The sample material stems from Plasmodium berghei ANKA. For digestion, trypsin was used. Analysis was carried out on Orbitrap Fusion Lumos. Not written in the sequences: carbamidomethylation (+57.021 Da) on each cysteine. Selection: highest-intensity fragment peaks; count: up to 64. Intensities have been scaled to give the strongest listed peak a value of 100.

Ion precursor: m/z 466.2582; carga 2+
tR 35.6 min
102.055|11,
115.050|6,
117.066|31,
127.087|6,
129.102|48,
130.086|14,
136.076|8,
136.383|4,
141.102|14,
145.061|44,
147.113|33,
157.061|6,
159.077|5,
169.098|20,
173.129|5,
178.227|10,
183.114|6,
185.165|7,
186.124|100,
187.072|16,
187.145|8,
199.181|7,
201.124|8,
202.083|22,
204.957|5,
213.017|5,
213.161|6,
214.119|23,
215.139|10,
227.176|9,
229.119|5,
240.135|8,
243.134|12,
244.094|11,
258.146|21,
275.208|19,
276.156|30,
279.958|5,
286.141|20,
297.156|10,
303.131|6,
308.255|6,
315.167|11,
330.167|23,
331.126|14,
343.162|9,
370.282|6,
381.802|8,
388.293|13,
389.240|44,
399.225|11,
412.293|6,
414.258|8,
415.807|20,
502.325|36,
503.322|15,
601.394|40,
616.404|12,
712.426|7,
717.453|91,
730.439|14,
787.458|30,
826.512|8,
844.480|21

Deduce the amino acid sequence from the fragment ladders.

Since the precursor at m/z 466.2582 has charge 2+, its neutral mass is 930.502 Da.

y series, C-terminal end first, starting from the mass of water plus a proton (19.018):
y1 147.113: +128.095 = K
y2 276.156: +129.043 = E
y3 389.240: +113.084 = L/I
y4 502.325: +113.085 = L/I
y5 601.394: +99.069 = V
y6 730.439: +129.045 = E
y7 787.458: +57.019 = G
y8 844.480: +57.022 = G
MH+ - last y ion: 87.03 = S

Stepping through the b ions from the N-terminus, beginning from a proton (1.007):
b2 145.061: +144.054 = a mass that would fit G + S
b3 202.083: +57.022 = G
b4 331.126: +129.043 = E

matched_peptide = SGGEVIIEK; calculated_mass = 930.502 Da. The ladders do not distinguish L from I.

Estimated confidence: confident, 99%
Marked peaks:
  102.06 immonium E
  117.07 a_2
  129.10 y_1-H2O
  130.09 y_1-NH3
  145.06 b_2
  147.11 y_1
  202.08 b_3
  244.09 int GGE
  258.15 y_2-H2O
  276.16 y_2
  286.14 int GEV
  303.13 a_4
  331.13 b_4
  343.16 int GGEV
  389.24 y_3
  399.23 int GEVI
  502.33 y_4
  601.39 y_5
  712.43 y_6-H2O
  730.44 y_6
  787.46 y_7
  844.48 y_8